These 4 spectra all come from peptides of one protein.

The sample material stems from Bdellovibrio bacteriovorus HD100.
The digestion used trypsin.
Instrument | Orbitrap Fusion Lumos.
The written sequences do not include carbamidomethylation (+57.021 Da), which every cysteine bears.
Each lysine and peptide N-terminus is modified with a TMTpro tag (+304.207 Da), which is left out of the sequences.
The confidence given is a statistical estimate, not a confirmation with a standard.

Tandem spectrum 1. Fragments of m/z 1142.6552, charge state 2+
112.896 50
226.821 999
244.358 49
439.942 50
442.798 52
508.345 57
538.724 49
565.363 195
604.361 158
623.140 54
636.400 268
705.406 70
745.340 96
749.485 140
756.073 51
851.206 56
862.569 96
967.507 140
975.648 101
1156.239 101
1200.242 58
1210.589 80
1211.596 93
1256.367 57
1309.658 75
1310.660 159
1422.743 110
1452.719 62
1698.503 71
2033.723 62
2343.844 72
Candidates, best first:
1) ALDTFDENVILIAGGK	0.99
Matched peaks: {"508.345": "y2", "565.363": "y3", "604.361": "b3", "636.400": "y4", "705.406": "b4", "749.485": "y5", "862.569": "y6", "967.507": "b6", "975.648": "y7", "1210.589": "b8", "1211.596": "b8 isotope", "1309.658": "b9", "1422.743": "b10"}

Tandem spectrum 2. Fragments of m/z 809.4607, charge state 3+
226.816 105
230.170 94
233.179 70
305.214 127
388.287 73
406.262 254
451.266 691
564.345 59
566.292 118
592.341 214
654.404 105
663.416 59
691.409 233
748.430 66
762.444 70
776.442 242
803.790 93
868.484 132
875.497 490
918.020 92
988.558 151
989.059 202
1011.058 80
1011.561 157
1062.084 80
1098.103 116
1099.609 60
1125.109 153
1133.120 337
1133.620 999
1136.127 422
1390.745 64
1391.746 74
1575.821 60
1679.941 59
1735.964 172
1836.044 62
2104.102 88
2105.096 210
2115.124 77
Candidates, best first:
1) TWVGGANEKPLVDYLR	0.99
Matched peaks: {"305.214": "whole tag", "406.262": "b1", "451.266": "y3", "564.345": "a2", "566.292": "y4", "592.341": "b2", "654.404": "y8++", "663.416": "a3", "691.409": "b3", "748.430": "b4", "776.442": "b9++", "803.790": "parent-NH3+++", "868.484": "y13++", "875.497": "y7", "918.020": "y14++", "988.558": "b13++", "989.059": "b13++ isotope", "1011.058": "y15++", "1011.561": "y15++ isotope", "1735.964": "y13"}

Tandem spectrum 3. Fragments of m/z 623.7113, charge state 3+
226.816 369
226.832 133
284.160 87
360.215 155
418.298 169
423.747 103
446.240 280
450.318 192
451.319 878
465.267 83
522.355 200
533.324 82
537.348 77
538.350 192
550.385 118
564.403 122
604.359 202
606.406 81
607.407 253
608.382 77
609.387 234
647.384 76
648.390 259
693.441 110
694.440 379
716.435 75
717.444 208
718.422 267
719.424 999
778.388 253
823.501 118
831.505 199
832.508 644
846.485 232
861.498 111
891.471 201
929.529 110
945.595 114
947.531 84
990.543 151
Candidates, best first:
1) ITEAILTESGVK	0.99
Matched peaks: {"418.298": "b1", "451.319": "y1", "550.385": "y2", "607.407": "y3", "648.390": "b3", "694.440": "y4", "719.424": "b4", "832.508": "b5", "945.595": "b6"}

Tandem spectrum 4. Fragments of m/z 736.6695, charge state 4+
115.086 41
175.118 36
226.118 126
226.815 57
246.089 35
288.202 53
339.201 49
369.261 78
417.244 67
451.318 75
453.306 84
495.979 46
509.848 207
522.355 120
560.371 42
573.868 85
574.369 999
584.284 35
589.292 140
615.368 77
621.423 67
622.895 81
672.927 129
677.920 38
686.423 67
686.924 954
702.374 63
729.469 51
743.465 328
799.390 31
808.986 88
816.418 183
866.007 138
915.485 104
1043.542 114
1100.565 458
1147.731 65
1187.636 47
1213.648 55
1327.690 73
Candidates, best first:
1) KPALEPQIMNIGGAVNIGDEIR	0.99
Matched peaks: {"175.118": "y1", "226.118": "int PQ", "246.089": "int MN", "288.202": "y2", "339.201": "int PQI", "369.261": "b1++", "417.244": "y3", "453.306": "b3++", "509.848": "b4++", "574.369": "b5++", "584.284": "int PQIMN", "589.292": "y5", "622.895": "b6++", "677.920": "b7-H2O++", "686.924": "b7++", "702.374": "y6", "743.465": "b8++", "799.390": "y7-NH3", "808.986": "b9++", "816.418": "y7", "866.007": "b10++", "915.485": "y8", "1043.542": "y10", "1100.565": "y11", "1147.731": "b5", "1213.648": "y12", "1327.690": "y13"}

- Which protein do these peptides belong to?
  UDP-N-acetylmuramoylalanine--D-glutamate ligase (murD, Q6MIF8).

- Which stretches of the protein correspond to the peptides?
  ITEAILTESGVK (130-141), TWVGGANEKPLVDYLR (142-157), KPALEPQIMNIGGAVNIGDEIR (250-271), ALDTFDENVILIAGGK (354-369).

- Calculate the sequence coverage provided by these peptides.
  14% of the protein: 66 of 462 residues.